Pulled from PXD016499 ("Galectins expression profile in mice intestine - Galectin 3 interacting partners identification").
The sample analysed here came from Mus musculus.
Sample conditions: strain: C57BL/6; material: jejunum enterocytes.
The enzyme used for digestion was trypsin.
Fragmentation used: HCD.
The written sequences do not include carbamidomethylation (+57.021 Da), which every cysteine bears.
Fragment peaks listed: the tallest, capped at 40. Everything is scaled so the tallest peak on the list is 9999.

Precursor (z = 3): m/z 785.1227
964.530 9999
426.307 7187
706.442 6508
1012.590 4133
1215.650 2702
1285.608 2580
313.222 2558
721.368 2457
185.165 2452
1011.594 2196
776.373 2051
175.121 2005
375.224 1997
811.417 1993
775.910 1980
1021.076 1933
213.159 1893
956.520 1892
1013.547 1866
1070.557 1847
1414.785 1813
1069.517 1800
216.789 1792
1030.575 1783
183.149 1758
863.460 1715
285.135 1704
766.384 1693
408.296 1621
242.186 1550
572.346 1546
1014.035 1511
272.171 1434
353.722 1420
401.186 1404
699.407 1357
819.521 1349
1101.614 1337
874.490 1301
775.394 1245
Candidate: ALKIPAMTIAKNAGVEGSLIVEK (90%)
Modified residues: none; Calculated monoisotopic mass: 2352.3451 Da; Error: +0.5 ppm; Explained intensity: 49%; Bonds covered: 8 of 22; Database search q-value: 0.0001; From protein: 60 kDa heat shock protein, mitochondrial (Hspd1, P63038); Neutral mass: 2352.346 Da; Residues the ladder does not order: A1-K3, P5-I9, A10-K11, G14-V15, E16-I20, V21-K23
Ions assigned:
m/z 185.165: int. IV-CO
m/z 213.159: int. IV
m/z 242.186: int. LK
m/z 313.222: b3
m/z 375.224: y3
m/z 401.186: int. PAMT
m/z 408.296: b4-H2O
m/z 426.307: b4
m/z 874.490: y8
m/z 956.520: y9-NH3
m/z 964.530: y19(2+)
m/z 1013.547: y10-NH3
m/z 1021.076: y20(2+)
m/z 1030.575: y10
m/z 1101.614: y11
m/z 1215.650: y12
m/z 1414.785: y14